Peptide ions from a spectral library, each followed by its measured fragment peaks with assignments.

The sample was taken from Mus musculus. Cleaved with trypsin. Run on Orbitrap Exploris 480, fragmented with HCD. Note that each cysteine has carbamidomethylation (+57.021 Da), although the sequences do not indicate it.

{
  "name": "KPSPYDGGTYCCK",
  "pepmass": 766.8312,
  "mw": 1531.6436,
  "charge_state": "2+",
  "MZ": [129.102,130.086,133.043,135.610,136.076,147.113,157.097,165.138,185.092,208.145,209.127,226.155,233.129,260.138,265.166,277.166,289.130,295.177,307.143,313.187,321.067,376.152,445.206,449.162,467.173,560.234,573.304,601.737,610.739,610.859,630.238,645.251,654.255,666.811,688.330,693.767,702.356,702.784,721.323,731.284,745.359,748.826,749.337,757.339,757.826,758.320,788.313,845.328,903.428,960.354,1038.488,1048.481,1066.484,1123.419,1135.497,1198.512,1208.479,1209.484,1220.472,1226.513,1289.495,1307.505,1386.549,1404.560],
  "I": [0.42,0.10,0.21,0.05,0.15,0.19,0.09,0.07,0.16,0.07,0.14,0.84,0.04,0.05,0.08,0.11,0.05,0.15,0.48,0.28,0.04,0.07,0.05,0.04,0.24,0.05,0.05,0.05,0.61,0.04,0.14,0.10,0.27,0.07,0.37,0.04,0.09,0.46,0.16,0.06,0.04,0.07,0.09,0.05,0.80,1.00,0.08,0.74,0.16,0.32,0.06,0.06,0.29,0.20,0.08,0.05,0.04,0.04,1.00,0.27,0.13,0.76,0.13,0.55],
  "annotation": ["y1-H2O","y1-NH3","immonium C(cam)","","immonium Y","y1","PS-CO internal","","PS internal","b2-H2O","b2-NH3","b2","","","","","","b3-H2O","y2","b3","CC internal","PYD internal","PSPY internal","y3-H2O","y3","PSPYD internal","b5","y10-H2O++","y10++","","y4","y11-H2O++","y11++","","b6","","","y12++","","y5","b7","","","","precursor-H2O++","precursor-NH3++","y6","y7","b9","y8","a10","b10-H2O","b10","y9","","a11","","b11-NH3","y10","b11","y11-H2O","y11","b12","y12"]
}
Probability: 0.99

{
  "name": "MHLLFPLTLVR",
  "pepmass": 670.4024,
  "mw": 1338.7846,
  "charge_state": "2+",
  "MZ": [110.071,120.081,136.076,166.061,175.119,183.149,215.139,241.113,252.081,269.108,288.204,301.428,332.111,378.155,382.190,397.405,398.509,422.660,495.273,556.281,556.619,588.630,588.966,589.297,604.879,607.295,698.463,728.846,729.348,785.395,785.895,813.416,833.928,834.419,845.525,874.431,874.956,882.442,882.944,958.614,959.605,975.462,1071.683],
  "I": [0.20,0.30,0.20,0.10,0.16,0.18,0.26,0.09,0.13,0.67,0.13,0.10,0.08,0.10,0.46,0.07,0.10,0.09,0.16,0.08,0.08,0.21,1.00,0.75,0.15,0.09,0.45,0.10,0.19,0.10,0.28,0.10,0.11,0.64,0.39,0.15,0.11,0.16,0.88,0.47,0.14,0.09,0.73],
  "annotation": ["immonium H","immonium F","","","y1","","","a2","","b2","","","","","b3","","","","b4","","","","","","y10++","","y6","","","","","","","","y7","","","","","y8","","","y9"]
}
Probability: 0.99